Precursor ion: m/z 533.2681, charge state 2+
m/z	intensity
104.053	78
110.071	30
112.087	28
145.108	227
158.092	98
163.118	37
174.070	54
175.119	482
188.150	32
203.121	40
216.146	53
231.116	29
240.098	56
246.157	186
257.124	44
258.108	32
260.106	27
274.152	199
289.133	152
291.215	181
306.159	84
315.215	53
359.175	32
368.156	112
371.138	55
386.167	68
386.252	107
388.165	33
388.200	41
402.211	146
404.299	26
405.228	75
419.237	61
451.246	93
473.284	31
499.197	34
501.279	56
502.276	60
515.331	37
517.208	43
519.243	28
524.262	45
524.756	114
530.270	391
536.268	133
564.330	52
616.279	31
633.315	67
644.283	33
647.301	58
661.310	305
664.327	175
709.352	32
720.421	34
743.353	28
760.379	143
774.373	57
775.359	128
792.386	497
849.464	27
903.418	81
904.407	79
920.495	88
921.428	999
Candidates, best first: {"(+144.10)-EQQMVMR": "99%"}
Calculated mass: 1064.5229 Da
Error: -1.1 ppm
Cleavages seen: 6 of 6
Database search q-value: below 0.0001
Residues the ladder does not order: none
What each peak is:
y_6+ 792.386
y_1+ 175.119
b_3+ 530.270
b_4+ 661.310
whole tag 145.108
b_1+ 274.152
a_1+ 246.157
y_5+ 664.327
y_2-NH3+ 289.133
b_2+ 402.211
b_5+ 760.379
y_4+ 536.268
y_6-NH3+ 775.359
precursor-NH3++ 524.756
y_1-NH3+ 158.092
y_2+ 306.159
imm(M) 104.053
y_3+ 405.228
a_4+ 633.315
a_3+ 502.276
y_5-NH3+ 647.301
precursor-H2O++ 524.262
int. QQ 257.124
y_3-NH3+ 388.200
int. MV-CO 203.121
b_4-NH3+ 644.283
int. QQM 388.165
int. QMV 359.175
int. MV 231.116
b_5-NH3+ 743.353
imm(R-NH3) 112.087
y_4-NH3+ 519.243
int. QM 260.106

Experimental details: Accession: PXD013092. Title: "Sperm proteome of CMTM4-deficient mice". The sample was sourced from Mus musculus. Conditions of this sample: material: sperm; itraq mix: Cmtm4 knockout and wild type. Proteolysis was carried out with trypsin. Which instrument? Q Exactive.